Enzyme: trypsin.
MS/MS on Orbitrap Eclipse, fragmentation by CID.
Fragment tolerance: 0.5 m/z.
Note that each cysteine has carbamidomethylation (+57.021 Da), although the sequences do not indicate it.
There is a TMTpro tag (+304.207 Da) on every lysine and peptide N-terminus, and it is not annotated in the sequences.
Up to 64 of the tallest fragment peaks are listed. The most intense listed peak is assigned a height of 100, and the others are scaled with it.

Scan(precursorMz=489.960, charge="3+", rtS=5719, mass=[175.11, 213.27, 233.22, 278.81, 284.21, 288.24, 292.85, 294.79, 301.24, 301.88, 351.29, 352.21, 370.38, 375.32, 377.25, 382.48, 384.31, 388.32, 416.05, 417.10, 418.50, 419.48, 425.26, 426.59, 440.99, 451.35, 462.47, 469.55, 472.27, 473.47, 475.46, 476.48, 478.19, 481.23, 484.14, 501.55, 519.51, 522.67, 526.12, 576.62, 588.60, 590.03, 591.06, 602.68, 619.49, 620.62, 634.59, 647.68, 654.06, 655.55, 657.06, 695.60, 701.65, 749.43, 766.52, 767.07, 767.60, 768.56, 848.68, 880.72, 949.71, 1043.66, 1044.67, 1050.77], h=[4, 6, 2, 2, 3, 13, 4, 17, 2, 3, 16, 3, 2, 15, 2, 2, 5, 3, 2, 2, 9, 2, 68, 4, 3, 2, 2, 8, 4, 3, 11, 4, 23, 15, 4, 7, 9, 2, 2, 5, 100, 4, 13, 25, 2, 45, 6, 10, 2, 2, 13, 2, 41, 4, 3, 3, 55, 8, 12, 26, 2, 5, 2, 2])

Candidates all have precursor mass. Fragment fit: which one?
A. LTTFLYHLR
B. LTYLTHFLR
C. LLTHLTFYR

LTTFLYHLR, choice A.

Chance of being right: 99%
Matched peaks:
| m/z | ion |
|---|---|
| 288.24 | y2 |
| 213.27 | y3²⁺ |
| 588.60 | y4 |
| 294.79 | y4²⁺ |
| 701.65 | y5 |
| 848.68 | y6 |
| 949.71 | y7 |
| 475.46 | y7²⁺ |
| 1050.77 | y8 |
| 526.12 | y8²⁺ |
| 418.50 | b1 |
| 519.51 | b2 |
| 620.62 | b3 |
| 767.60 | b4 |
| 384.31 | b4²⁺ |
| 880.72 | b5 |
| 440.99 | b5²⁺ |
| 1043.66 | b6 |
| 522.67 | b6²⁺ |
| 591.06 | b7²⁺ |
| 647.68 | b8²⁺ |
| 501.55 | b2-H2O |
| 375.32 | b4-H2O²⁺ |
| 351.29 | y5²⁺ or y8³⁺ |
| 419.48 | b1 isotope |
| 768.56 | b4 isotope |
| 1044.67 | b6 isotope |